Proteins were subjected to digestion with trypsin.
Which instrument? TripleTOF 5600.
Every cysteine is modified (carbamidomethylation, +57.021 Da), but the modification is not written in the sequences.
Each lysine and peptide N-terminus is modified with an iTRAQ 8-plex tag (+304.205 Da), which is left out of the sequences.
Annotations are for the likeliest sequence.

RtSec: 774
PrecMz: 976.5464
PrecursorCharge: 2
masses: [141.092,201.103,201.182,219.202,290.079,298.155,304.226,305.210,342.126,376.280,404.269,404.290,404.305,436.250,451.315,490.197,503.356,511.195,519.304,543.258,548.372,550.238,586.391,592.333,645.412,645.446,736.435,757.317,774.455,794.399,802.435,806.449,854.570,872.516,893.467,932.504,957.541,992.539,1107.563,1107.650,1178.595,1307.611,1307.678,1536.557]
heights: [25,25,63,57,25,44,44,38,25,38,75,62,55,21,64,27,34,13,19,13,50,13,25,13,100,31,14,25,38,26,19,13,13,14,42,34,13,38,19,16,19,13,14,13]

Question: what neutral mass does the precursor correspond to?
From (m/z − 1.00728) × 2 we get 1951.078 Da.

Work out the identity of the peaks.
305.210 intact tag, 376.280 a1, 451.315 y1, 490.197 int VTCE, 503.356 b2, 548.372 y2, 586.391 b3-H2O, 645.412 y3, 774.455 y4, 893.467 b5, 992.539 b6, 1107.563 b7, 1178.595 b8

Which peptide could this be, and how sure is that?
1. VVTCEVDAEPPK (confident, 99%)

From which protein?
Catechol-O-methyltransferase domain containing 1 (Comtd1, A0A8I5ZME1), residues 146 to 157 (shared; other genes: 1).

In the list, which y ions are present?
y1, y2, y3 and y4.

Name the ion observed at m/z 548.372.
For m/z 548.372, the assignment is y2: the last 2 residues (PK), charge 1+.